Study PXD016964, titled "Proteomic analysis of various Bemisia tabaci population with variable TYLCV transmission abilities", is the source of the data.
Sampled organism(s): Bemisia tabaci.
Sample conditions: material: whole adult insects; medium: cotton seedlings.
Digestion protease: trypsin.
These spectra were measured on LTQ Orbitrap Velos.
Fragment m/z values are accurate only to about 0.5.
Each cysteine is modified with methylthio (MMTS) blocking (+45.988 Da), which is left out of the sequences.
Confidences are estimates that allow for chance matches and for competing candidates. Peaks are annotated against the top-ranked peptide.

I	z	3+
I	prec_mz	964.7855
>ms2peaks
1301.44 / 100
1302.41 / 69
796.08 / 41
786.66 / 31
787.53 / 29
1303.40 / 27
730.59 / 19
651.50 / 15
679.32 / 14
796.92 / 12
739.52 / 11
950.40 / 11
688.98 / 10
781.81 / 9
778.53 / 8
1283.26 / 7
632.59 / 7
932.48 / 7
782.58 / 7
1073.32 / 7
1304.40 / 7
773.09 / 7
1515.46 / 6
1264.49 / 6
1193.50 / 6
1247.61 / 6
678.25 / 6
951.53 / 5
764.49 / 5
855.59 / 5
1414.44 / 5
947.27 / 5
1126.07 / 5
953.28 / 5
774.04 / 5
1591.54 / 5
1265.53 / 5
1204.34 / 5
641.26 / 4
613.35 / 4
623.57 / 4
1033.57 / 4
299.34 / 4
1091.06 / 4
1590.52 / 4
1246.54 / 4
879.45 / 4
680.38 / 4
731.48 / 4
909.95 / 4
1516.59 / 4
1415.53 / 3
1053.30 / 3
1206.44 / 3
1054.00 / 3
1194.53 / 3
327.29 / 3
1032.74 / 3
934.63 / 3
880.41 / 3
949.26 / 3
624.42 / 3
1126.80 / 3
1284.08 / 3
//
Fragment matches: 1073.32 y9; 1204.34 y10 +M; 1301.44 y11 +P; 651.50 y11++; 1414.44 y12 +I; 1515.46 y13 +T; 1247.61 y22++; 641.26 b5; 1206.44 b10; 739.52 b13++ +GLT; 1590.52 b14 +I; 796.08 b14++; 1053.30 b19++; 688.98 b12++ or y18+++; 730.59 b13-H2O++ or b13-NH3++; 786.66 b14-H2O++ or y6; 1302.41 y11 isotope; 1415.53 y12 isotope; 1516.59 y13 isotope; 1591.54 b14 isotope
Peptide call: YYAGWADKNHGLTIPMDGDYLAYTR isolated at M+1
Match probability: 80%
Other possibilities: YYAGWADKN(deam)HGLTIPMDGDYLAYTR (prob. 5%)
The 1 Da shift has two readings: isotope or deamidation.
Protein: Aldehyde dehydrogenase domain-containing protein (BEMITA_LOCUS7729, A0A9P0ACI8)
Species: Bemisia tabaci